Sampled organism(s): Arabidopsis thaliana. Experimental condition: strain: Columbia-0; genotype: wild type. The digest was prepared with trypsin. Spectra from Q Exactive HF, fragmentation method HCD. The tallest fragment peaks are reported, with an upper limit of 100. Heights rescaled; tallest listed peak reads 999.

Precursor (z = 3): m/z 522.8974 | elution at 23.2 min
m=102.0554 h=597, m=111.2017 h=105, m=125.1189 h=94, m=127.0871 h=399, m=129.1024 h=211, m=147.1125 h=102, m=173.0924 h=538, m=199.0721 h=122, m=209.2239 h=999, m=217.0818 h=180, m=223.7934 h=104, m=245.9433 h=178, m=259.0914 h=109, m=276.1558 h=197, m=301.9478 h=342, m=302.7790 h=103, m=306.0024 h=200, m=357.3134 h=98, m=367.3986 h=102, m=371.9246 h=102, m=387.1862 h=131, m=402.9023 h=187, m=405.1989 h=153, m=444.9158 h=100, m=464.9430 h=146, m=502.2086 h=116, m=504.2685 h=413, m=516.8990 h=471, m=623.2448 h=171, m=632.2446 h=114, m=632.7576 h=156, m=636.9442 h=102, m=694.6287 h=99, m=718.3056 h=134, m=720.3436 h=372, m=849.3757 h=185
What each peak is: 147.1125 (y1 +K) | 276.1558 (y2 +E) | 405.1989 (y3 +E) | 504.2685 (y4 +V) | 720.3436 (y6 +SE) | 849.3757 (y7 +E) | 718.3056 (b7) | 129.1024 (y1-18) | 387.1862 (y3-18) | 516.8990 (prec-18(3+)) | 102.0554 (imm. E)
Ranking:
1) KDNGSSEESEVEEK | 90%
Molecular formula: C61H99N17O31
Theoretical neutral mass: 1565.6693 Da
Mass error: +0.7 ppm
Backbone bonds with an ion: 6 of 13
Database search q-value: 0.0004
Observed mass: 1565.670 Da